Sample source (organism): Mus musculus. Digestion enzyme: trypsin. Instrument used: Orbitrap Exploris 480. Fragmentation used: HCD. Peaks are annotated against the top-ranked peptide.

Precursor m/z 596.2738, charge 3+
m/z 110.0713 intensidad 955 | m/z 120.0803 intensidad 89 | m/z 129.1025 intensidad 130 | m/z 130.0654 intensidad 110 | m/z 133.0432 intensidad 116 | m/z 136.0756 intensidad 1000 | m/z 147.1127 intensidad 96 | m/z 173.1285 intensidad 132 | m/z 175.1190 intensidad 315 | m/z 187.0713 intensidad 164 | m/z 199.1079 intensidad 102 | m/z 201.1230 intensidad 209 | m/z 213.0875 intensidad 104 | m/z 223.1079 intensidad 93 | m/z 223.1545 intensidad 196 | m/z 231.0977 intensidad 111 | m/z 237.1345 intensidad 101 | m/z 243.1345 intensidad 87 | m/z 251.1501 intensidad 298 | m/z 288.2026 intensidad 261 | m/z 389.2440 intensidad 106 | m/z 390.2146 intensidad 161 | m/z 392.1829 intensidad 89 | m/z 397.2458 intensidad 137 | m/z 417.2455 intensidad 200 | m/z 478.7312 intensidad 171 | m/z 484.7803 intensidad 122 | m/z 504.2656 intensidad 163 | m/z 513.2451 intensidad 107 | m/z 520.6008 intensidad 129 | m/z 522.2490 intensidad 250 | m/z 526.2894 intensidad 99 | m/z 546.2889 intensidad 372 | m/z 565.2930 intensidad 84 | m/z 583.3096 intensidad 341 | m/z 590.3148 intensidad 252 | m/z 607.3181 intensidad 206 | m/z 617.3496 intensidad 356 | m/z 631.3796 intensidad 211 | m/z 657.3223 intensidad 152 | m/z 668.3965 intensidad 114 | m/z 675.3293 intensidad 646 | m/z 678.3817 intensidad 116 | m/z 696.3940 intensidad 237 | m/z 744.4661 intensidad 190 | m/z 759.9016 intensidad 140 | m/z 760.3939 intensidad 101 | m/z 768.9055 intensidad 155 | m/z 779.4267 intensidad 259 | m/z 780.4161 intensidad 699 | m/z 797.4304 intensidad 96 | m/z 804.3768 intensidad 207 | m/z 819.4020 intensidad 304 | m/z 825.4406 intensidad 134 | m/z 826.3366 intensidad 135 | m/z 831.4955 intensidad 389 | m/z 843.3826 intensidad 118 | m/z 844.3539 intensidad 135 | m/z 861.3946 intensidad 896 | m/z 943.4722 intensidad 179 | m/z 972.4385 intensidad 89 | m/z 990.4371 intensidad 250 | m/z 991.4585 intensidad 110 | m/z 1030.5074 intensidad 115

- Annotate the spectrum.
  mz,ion
147.11,y1+
504.27,y4+
617.35,y5+
780.42,y6+
943.47,y7+
1030.51,y8+
237.13,b2+
129.10,y1-H2O+
826.34,b7-H2O+
392.18,YLD internal
110.07,H immonium
133.04,C(cam) immonium
136.08,Y immonium

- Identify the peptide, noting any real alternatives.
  {"VHSWSC(+57.02)SYYLDLEK": "99%"}
Likely co-fragmented peptide: TPVVEGLTEGEEEELR, charge 3, m/z 596.30; its peaks: y1+ 175.12, b2+ 199.11, y2+ 288.20, b4+ 397.25, y3+ 417.25, b5+ 526.29, y4+ 546.29, b6+ 583.31, y5+ 675.33, b7+ 696.39, y6+ 804.38, y7+ 861.39, y8+ 990.44